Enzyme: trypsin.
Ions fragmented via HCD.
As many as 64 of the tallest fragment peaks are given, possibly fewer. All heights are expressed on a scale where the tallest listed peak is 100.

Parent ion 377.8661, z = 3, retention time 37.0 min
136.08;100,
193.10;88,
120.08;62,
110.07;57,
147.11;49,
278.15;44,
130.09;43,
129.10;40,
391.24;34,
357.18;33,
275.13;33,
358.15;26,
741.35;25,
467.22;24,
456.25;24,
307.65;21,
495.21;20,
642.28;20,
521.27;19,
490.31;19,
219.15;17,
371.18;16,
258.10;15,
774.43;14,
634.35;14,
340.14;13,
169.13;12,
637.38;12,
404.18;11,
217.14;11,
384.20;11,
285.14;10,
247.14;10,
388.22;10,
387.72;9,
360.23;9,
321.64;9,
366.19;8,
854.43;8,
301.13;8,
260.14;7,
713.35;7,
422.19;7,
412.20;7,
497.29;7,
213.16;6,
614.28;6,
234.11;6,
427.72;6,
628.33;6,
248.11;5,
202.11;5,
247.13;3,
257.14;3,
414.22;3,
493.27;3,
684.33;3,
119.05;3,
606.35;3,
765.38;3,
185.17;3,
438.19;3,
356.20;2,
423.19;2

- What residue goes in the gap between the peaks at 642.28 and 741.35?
  Observed difference: 99.07. Matching residue: valine (V). Residue mass: 99.07.

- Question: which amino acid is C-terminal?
  Lysine, i.e. K.

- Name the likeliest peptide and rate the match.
  GYHHFVLMK
Confidence in the match: 99%

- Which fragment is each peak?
  110.07 is immonium H, 120.08 is immonium F, 129.10 is y1-18, 130.09 is y1-17, 136.08 is immonium Y, 147.11 is y1, 185.17 is VL-28 internal, 193.10 is a2, 213.16 is VL internal, 219.15 is FV-28 internal, 247.14 is FV internal, 248.11 is b4^2+, 257.14 is HF-28 internal, 260.14 is y2-18, 275.13 is HH internal, 278.15 is y2, 285.14 is HF internal, 301.13 is YH internal, 321.64 is b5^2+, 340.14 is b3-18, 358.15 is b3, 360.23 is FVL internal, 371.18 is b6^2+, 384.20 is HFV internal, 387.72 is y6^2+, 391.24 is y3, 422.19 is HHF internal, 427.72 is b7^2+, 438.19 is YHH internal, 456.25 is y7^2+, 467.22 is a4, 490.31 is y4, 495.21 is b4, 497.29 is HFVL internal, 521.27 is HHFV internal, 614.28 is a5, 637.38 is y5, 642.28 is b5, 713.35 is a6, 741.35 is b6, 774.43 is y6, 854.43 is b7